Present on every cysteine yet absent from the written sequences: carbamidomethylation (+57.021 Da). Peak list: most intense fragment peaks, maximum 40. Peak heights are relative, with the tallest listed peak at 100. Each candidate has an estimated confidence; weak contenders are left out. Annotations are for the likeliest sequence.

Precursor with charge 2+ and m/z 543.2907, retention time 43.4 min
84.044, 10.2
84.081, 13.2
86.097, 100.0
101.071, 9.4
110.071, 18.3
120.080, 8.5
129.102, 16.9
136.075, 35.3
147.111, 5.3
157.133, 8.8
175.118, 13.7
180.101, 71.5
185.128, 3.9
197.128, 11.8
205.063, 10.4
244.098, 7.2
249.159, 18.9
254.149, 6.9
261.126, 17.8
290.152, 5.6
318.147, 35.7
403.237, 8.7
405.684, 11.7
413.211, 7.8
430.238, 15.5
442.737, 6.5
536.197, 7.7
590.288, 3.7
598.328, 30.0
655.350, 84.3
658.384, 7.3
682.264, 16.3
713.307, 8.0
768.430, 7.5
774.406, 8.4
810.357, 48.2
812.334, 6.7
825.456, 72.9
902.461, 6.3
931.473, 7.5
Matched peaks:
ion	m/z
y1 +R	175.118
y4 +PAS	430.238
y6 +PA	598.328
y7 +G	655.350
y8 +I	768.430
y9 +G	825.456
b2 +IM(ox)	261.126
b3 +G	318.147
y4-NH3	413.211
b2-CH4SO	197.128
b3-CH4SO	254.149
a3	290.152
int M(ox)G	205.063
immonium L/I	86.097
Peptide candidates:
  IM(ox)GIGPAPASR [0.99]
Precursor error: -2.8 ppm
Backbone bonds with an ion: 6 of 10
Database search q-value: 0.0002
Measured neutral mass: 1084.567 Da
Order not shown by the fragments: I1-M2, P6-A7, P8-S10

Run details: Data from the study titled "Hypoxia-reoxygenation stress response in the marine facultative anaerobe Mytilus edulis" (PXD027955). The sample derives from Mytilus edulis. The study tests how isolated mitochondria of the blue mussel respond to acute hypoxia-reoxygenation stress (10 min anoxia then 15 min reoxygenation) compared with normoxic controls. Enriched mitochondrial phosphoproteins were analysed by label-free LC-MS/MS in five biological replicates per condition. Digestive gland mitochondria; Pro-Q Diamond phosphoprotein enrichment; short SDS-PAGE, in-gel reduction, alkylation, trypsin digestion, StageTip cleanup; nano-LC reversed phase ESI-MS/MS on Q Exactive Plus, label-free. Recorded for this sample: material: digestive gland mitochondria; extract: phosphoprotein enrichment; treatment: normoxic control. The proteins were cleaved with trypsin.